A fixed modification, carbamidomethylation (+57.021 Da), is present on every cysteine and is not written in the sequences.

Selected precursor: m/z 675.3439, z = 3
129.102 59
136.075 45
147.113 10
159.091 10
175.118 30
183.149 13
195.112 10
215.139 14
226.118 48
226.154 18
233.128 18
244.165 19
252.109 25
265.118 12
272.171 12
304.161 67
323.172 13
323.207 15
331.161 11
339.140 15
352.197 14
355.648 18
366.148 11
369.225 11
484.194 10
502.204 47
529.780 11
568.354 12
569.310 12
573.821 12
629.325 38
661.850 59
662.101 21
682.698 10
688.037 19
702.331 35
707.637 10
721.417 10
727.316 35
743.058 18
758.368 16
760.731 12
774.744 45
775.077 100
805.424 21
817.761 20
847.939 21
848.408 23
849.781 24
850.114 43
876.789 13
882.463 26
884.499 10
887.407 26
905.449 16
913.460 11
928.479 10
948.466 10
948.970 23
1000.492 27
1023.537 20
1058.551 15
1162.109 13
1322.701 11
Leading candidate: KSDLEEPPKLEEPLDER (confident)
Share of listed intensity explained: 25%
Bonds covered: 9 of 16
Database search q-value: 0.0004
Neutral mass: 2023.010 Da
Ion assignments:
175.118: y1 +R
304.161: y2 +E
629.325: y5 +PLD
758.368: y6 +E
887.407: y7 +E
1000.492: y8 +L
1322.701: y11 +PPK
661.850: y11^2
948.466: y16^2
331.161: b3 +KSD
702.331: b6 +LEE
569.310: b10^2
323.207: internal PPK

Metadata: Protein digestion was performed with trypsin. Instrument used: Orbitrap Fusion.